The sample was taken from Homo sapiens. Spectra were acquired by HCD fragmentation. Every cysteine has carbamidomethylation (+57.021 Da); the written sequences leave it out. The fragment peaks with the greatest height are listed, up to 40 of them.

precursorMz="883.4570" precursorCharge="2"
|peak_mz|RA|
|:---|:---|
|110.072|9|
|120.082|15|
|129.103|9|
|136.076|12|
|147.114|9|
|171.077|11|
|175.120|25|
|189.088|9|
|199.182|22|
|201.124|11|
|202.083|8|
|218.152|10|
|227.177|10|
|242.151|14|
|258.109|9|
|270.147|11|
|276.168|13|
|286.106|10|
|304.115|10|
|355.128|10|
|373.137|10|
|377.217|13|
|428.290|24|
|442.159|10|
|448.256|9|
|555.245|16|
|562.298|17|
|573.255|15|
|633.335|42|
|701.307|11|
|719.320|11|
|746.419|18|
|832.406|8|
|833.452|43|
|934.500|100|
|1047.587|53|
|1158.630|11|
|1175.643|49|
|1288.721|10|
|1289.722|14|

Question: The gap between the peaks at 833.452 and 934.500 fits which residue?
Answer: The distance between the peaks is 101.048, which fits the residue mass of threonine (T), 101.048.

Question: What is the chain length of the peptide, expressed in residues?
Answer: It has 17 residues.

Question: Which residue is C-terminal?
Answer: R, that is, arginine.

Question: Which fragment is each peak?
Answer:
| m/z | ion |
|---|---|
| 175.120 | y1 +R |
| 276.168 | y2 +T |
| 377.217 | y3 +T |
| 448.256 | y4 +A |
| 562.298 | y5 +N |
| 633.335 | y6 +A |
| 746.419 | y7 +I |
| 833.452 | y8 +S |
| 934.500 | y9 +T |
| 1047.587 | y10 +I |
| 1175.643 | y11 +Q |
| 1288.721 | y12 +L |
| 304.115 | b3 +SN(deam)T |
| 719.320 | b7 |
| 832.406 | b8 +I |
| 286.106 | b3-H2O |
| 373.137 | b4-H2O |
| 573.255 | b6-H2O |
| 171.077 | internal-TS-H2O |
| 189.088 | internal-TS |
| 201.124 | internal-SL |
| 242.151 | internal-LQ |
| 1289.722 | y12+i |

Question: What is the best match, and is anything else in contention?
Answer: SN(deam)TSSLQITSIANATTR - 98%